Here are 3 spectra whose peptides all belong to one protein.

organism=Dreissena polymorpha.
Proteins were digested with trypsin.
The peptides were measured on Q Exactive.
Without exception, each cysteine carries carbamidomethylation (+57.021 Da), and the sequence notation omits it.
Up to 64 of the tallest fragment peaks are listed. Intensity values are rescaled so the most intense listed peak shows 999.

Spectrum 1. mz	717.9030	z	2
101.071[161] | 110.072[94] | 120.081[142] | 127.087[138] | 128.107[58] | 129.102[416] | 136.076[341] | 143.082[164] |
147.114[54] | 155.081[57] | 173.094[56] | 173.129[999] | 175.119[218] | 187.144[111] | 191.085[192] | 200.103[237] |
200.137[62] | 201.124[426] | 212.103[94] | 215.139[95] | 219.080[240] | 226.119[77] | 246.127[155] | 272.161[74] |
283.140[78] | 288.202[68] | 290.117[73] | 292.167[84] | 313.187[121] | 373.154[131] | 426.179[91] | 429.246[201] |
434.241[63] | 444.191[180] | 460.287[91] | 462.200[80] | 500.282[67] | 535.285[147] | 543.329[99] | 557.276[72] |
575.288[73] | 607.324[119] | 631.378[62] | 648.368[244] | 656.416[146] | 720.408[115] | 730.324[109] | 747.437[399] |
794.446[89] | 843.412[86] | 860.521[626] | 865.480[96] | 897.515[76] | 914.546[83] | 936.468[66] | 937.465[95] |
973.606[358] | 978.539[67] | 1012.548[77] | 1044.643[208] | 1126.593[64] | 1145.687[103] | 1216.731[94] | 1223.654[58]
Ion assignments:
- 175.119: y1
- 434.241: y4
- 535.285: y5
- 648.368: y6
- 747.437: y7
- 860.521: y8
- 973.606: y9
- 1044.643: y10
- 1145.687: y11
- 1216.731: y12
- 219.080: b2
- 290.117: b3
- 462.200: b5
- 575.288: b6
- 373.154: b4-H2O
- 444.191: b5-H2O
- 557.276: b6-H2O
- 191.085: a2
Candidate: SMATAIIVITTTGR (prob. 0.99)

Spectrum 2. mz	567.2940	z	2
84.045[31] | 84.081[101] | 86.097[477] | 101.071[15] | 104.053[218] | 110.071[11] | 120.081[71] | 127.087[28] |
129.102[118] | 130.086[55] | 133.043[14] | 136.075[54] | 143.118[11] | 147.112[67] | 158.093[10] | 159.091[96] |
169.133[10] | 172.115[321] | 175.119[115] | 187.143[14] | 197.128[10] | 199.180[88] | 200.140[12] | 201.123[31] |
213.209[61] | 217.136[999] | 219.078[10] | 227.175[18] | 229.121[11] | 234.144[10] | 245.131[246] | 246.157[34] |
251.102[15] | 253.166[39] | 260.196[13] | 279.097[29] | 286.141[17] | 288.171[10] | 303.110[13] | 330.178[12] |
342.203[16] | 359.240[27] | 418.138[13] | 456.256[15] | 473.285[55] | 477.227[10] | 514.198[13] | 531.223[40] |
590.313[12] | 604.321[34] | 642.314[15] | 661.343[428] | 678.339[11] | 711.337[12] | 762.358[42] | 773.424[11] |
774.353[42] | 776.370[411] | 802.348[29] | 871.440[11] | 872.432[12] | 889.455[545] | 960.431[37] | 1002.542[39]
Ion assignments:
- 175.119: y1
- 246.157: y2
- 359.240: y3
- 473.285: y4
- 604.321: y5
- 661.343: y6
- 776.370: y7
- 889.455: y8
- 1002.542: y9
- 245.131: b2
- 158.093: y1-NH3
- 456.256: y4-NH3
- 871.440: y8-H2O
- 872.432: y8-NH3
- 217.136: a2
- 199.180: int II-CO
- 227.175: int II
- 286.141: int IDG
- 303.110: int GMN
- 342.203: int IID
- 418.138: int DGMN
- 86.097: Imm-L/I
- 104.053: Imm-M
Candidate: MIIDGMNIAR (prob. 0.99)

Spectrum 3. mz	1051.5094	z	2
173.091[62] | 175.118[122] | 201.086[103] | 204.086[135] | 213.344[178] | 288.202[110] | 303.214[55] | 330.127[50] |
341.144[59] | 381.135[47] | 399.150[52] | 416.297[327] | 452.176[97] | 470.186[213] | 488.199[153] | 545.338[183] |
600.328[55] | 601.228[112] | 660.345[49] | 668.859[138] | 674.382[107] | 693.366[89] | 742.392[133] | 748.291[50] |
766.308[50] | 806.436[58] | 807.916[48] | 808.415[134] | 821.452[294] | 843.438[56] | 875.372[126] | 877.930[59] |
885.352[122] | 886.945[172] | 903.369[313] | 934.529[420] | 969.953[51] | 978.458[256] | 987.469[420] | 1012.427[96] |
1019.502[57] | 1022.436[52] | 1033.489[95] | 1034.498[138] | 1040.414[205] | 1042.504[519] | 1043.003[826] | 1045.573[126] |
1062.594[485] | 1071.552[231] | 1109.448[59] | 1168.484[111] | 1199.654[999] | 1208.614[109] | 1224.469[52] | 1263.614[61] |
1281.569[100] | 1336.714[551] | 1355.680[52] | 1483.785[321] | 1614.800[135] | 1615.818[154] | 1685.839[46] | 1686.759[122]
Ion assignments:
- 303.214: y2
- 416.297: y3
- 545.338: y4
- 674.382: y5
- 821.452: y6
- 934.529: y7
- 1062.594: y8
- 1199.654: y9
- 600.328: y9(2+)
- 1336.714: y10
- 668.859: y10(2+)
- 1483.785: y11
- 742.392: y11(2+)
- 1614.800: y12
- 807.916: y12(2+)
- 1685.839: y13
- 843.438: y13(2+)
- 886.945: y14(2+)
- 201.086: b2
- 330.127: b3
- 488.199: b5
- 766.308: b7
- 903.369: b8
- 1040.414: b9
- 1168.484: b10
- 1281.569: b11
- 978.458: b16(2+)
- 1045.573: y8-NH3
- 660.345: y10-NH3(2+)
- 877.930: y14-H2O(2+)
- 399.150: b4-H2O
- 470.186: b5-H2O
- 601.228: b6-H2O
- 748.291: b7-H2O
- 885.352: b8-H2O
- 969.953: b16-NH3(2+)
- 173.091: a2
- 875.372: a8
- 1012.427: a9
- 1042.504: p-H2O(2+)
- 1043.003: p-NH3(2+)
Candidate: EAESAMFHHQLFEELRK (prob. 0.99)

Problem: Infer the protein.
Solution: Pyruvate kinase (DPMN_181123, A0A9D4I507).

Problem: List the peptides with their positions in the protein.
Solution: MIIDGMNIAR (120-129), EAESAMFHHQLFEELRK (436-452), SMATAIIVITTTGR (475-488).

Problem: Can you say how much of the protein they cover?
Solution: 7% coverage, from 41 of 630 residues.